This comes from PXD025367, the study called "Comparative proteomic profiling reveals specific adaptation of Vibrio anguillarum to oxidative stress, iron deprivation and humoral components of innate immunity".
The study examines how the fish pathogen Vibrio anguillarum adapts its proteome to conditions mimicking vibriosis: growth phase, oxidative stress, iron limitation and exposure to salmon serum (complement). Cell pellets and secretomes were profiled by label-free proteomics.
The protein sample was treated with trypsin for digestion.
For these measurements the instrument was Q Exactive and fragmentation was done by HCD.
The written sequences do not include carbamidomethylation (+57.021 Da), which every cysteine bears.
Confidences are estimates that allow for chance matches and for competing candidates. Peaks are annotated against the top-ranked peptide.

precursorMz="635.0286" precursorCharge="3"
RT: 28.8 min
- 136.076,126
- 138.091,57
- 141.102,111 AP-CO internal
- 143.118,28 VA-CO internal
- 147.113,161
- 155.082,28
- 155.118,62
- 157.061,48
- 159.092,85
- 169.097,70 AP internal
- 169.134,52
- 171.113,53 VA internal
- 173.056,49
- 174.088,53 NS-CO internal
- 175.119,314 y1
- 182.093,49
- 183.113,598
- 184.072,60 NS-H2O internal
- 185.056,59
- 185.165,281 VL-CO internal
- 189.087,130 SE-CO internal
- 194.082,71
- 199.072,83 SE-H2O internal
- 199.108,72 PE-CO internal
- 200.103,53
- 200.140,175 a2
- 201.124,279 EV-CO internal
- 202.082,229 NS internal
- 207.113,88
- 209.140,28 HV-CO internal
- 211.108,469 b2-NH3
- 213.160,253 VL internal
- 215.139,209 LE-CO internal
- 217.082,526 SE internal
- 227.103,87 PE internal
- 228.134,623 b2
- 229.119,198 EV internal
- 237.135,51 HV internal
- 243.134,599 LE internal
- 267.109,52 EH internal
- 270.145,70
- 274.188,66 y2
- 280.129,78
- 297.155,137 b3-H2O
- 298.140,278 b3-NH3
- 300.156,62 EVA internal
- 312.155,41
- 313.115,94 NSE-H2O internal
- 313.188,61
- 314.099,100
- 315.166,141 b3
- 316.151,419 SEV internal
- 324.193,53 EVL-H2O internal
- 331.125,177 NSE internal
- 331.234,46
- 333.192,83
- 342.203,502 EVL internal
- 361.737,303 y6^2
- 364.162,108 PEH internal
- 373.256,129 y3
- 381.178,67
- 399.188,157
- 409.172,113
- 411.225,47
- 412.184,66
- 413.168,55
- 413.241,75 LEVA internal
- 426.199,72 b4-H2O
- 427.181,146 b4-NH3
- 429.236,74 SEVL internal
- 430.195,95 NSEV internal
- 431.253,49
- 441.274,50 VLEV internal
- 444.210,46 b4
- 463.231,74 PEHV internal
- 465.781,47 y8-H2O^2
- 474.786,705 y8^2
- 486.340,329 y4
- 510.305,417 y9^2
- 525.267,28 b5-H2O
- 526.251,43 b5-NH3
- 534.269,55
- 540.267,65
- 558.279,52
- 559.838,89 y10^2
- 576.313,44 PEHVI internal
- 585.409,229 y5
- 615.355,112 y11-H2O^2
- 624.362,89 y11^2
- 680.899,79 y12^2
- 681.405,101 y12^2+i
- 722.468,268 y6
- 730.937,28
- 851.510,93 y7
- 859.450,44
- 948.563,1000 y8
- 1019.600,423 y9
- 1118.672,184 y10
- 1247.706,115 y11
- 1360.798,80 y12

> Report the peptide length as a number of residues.
17 amino acid residues.

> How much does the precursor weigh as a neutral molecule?
1902.064 Da, calculated as (m/z − 1.00728) × 3.

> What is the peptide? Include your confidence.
{"LNSEVLEVAPEHVIVVR": 0.99}

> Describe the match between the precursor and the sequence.
Compared with the calculated m/z (635.0264), the error amounts to +3.4 ppm.

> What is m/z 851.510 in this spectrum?
Ion y7 is the peak at m/z 851.510: the last 7 residues (EHVIVVR), charge 1+.